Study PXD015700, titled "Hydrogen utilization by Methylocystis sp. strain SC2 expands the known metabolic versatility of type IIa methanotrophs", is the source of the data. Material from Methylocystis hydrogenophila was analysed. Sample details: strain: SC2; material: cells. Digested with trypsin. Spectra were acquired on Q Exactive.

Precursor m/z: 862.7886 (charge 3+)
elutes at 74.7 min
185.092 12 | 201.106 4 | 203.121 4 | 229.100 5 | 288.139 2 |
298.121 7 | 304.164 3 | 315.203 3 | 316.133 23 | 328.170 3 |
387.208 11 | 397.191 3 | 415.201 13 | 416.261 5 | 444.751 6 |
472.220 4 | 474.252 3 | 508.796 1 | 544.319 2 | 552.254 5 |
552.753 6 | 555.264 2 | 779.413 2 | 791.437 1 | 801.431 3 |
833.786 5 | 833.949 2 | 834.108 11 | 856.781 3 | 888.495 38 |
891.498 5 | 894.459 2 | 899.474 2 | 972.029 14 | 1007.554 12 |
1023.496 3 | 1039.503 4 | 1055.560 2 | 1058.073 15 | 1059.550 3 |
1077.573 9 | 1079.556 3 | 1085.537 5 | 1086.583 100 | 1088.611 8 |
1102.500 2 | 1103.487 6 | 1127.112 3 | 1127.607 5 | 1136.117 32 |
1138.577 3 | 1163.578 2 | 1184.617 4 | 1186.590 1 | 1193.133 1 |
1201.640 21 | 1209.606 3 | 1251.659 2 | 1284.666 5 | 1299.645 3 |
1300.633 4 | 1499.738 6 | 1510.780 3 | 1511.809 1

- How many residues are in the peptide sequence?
  Residues: 24.

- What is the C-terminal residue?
  Arginine (R).

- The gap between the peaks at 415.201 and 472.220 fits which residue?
  The peaks are 57.019 apart, matching glycine (G) with residue mass 57.021.

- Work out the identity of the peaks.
  b2 = 185.092, int(PM-CO) = 201.106, int(PM) = 229.100, a3 = 288.139, b3-H2O = 298.121, b3 = 316.133, int(PMV) = 328.170, a4 = 387.208, b4-H2O = 397.191, b4 = 415.201, y4 = 416.261, y8++ = 444.751, b5 = 472.220, y9++ = 508.796, y10++ = 544.319, b6-H2O = 555.264, y7 = 791.437, y22+++ = 801.431, y15++ = 833.949, p-H2O+++ = 856.781, y8 = 888.495, y17++ = 972.029, y18++ = 1007.554, y19++ = 1058.073, y20-H2O++ = 1077.573, y20++ = 1086.583, y21-H2O++ = 1127.112, y21-NH3++ = 1127.607, y21++ = 1136.117, y22-NH3++ = 1193.133, y22++ = 1201.640, b14 = 1499.738

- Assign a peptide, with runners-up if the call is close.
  {"SPMVGTAYLRPNPDAKPFVEIGAR": "confident, 99%"}